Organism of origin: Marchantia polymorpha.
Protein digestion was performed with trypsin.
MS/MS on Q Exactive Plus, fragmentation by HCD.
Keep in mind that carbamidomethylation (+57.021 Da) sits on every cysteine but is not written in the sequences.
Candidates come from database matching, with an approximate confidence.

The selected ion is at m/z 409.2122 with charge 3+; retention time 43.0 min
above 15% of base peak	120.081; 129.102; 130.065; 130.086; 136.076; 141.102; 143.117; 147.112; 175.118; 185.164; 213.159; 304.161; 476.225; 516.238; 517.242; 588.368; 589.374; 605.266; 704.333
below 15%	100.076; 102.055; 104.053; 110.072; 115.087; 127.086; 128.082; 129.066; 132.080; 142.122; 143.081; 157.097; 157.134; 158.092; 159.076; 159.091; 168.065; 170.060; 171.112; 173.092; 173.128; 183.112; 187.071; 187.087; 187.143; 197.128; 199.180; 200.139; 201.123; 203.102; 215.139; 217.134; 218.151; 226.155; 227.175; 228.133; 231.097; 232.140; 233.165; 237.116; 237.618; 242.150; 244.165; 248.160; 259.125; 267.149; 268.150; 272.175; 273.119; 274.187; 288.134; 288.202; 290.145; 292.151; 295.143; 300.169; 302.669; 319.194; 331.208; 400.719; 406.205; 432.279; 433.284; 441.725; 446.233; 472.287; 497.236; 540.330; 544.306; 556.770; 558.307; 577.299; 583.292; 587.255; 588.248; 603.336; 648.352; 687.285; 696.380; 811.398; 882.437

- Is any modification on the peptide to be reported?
  The answer is no.

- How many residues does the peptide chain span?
  A total of 11 residues.

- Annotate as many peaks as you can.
    175.118 y1 +R
  232.140 y2 +G
  331.208 y3 +V
  446.233 y4 +D
  583.292 y5 +H
  292.151 y5^2
  696.380 y6 +L
  811.398 y7 +D
  406.205 y7^2
  882.437 y8 +A
  441.725 y8^2
  556.770 y10^2 +TE
  215.139 b2 +IT
  158.092 y1-NH3
  497.236 y9-H2O^2
  197.128 b2-H2O
  187.143 a2
  102.055 imm. E
  110.072 imm. H

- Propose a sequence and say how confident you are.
  ITEADLHDVGR
Estimated probability: 99%
Further peaks fit a co-eluting peptide: GGIGVLATK (2+, m/z 408.25): y1 147.112, b3 228.133, y2 248.160, y3 319.194, y4 432.279, y6 588.368